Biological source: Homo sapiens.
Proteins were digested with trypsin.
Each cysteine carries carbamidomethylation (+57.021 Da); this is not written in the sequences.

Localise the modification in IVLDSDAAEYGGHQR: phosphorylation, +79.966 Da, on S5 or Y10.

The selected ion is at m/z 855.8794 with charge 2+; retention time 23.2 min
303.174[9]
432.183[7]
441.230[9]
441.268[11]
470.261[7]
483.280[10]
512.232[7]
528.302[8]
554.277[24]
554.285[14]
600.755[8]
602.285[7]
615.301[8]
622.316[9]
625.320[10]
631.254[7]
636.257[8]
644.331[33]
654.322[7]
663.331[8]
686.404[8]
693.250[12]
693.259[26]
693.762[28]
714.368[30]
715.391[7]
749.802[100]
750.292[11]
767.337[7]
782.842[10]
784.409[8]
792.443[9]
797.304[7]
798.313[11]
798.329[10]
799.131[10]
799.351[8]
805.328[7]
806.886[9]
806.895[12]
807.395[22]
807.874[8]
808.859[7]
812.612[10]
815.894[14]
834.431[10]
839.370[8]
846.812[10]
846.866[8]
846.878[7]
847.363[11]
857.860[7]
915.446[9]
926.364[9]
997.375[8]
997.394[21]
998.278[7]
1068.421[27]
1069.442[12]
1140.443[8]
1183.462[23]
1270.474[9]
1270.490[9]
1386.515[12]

The ions b7 at 714.368, y9 at 1068.421 and y10 at 1183.462 fit Y10 and not S5. Y10 carries the modification: IVLDSDAAEY(ph)GGHQR.

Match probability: 0.99
Identified fragments: y2 = 303.174; b4 = 441.268; b5 = 528.302; y5 = 554.277; b6-18 = 625.320; y12^2+ = 693.259; y12^2+ iso1 = 693.762; b7 = 714.368; y13^2+ = 749.802; y6 = 797.304; y14^2+ = 799.351; prec-98^2+ = 806.886; prec-18^2+ = 846.878; prec-17^2+ = 847.363; y7 = 926.364; y8 = 997.394; y9 = 1068.421; y10 = 1183.462; y11 = 1270.490